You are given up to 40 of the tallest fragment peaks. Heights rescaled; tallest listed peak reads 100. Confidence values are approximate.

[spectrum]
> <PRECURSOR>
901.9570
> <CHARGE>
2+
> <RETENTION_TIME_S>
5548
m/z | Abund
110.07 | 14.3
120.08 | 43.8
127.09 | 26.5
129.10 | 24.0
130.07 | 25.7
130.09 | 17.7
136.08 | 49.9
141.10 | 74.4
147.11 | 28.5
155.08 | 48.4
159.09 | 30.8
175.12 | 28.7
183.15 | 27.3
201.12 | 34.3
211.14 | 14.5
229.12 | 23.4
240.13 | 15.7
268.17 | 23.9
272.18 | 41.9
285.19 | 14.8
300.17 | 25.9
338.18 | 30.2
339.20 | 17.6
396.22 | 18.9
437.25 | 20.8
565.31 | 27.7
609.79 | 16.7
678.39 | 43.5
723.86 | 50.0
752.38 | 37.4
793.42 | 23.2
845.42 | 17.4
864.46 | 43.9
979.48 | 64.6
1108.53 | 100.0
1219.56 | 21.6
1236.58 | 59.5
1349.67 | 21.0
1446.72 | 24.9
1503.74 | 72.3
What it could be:
- IWGPLQEDADIQVYR (99%)
Modified residues: none
Formula: C82H123N21O25
Calculated monoisotopic mass: 1801.8999 Da
Measured neutral mass: 1801.899 Da
Order taken from the database: none
Interpreted peaks: 127.09 int GP-CO, 136.08 immonium Y, 155.08 int GP, 159.09 immonium W, 175.12 y1, 183.15 int PL-CO, 201.12 int DI-CO, 211.14 int PL, 229.12 int DI, 268.17 int GPL, 272.18 a2, 300.17 b2, 338.18 y2, 339.20 int PLQ, 396.22 int GPLQ, 437.25 y3, 565.31 y4, 609.79 y10-H2O 2+, 678.39 y5, 723.86 y12 2+, 752.38 y13 2+, 793.42 y6, 845.42 y14 2+, 864.46 y7, 979.48 y8, 1108.53 y9, 1219.56 y10-NH3, 1236.58 y10, 1349.67 y11, 1446.72 y12, 1503.74 y13

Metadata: The sample comes from Homo sapiens. Peptides were generated by digestion with trypsin. Fragment ions were generated by HCD.